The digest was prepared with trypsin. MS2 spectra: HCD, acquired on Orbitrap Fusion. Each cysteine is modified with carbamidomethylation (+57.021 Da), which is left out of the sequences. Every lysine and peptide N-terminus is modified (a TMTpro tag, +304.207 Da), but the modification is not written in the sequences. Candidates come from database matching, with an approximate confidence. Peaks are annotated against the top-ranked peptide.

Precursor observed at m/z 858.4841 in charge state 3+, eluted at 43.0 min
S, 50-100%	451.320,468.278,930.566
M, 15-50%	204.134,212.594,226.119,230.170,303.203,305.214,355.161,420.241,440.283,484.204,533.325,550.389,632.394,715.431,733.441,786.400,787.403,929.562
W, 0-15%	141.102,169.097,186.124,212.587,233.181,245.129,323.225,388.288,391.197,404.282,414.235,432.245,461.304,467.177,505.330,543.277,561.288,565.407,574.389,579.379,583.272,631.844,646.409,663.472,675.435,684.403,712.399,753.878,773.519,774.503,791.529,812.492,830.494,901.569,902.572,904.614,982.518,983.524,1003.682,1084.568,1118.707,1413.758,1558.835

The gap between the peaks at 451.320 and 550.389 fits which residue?
The match is valine (V): gap 99.069, residue mass 99.068.

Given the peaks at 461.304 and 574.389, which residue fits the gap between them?
Here the gap is 113.085, a match for leucine or isoleucine (L/I) with its residue mass of 113.084.

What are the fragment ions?
y1 +K at 451.320; y2 +V at 550.389; y3 +I at 663.472; y4 +Q at 791.529; y5 +I at 904.614; y6 +V at 1003.682; y7 +D at 1118.707; b1 +V at 404.282; b2 +G at 461.304; b3 +L at 574.389; b4 +T at 675.435; b5 +H at 812.492; y4-H2O at 773.519; y4-NH3 at 774.503; intact tag at 305.214

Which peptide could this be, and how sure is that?
VGLTHTM(+15.99)EHEDVIQIVK
Estimated confidence: high, 99%

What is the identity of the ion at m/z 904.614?
Peak m/z 904.614 -> y5: the last 5 residues (IQIVK), charge 1+.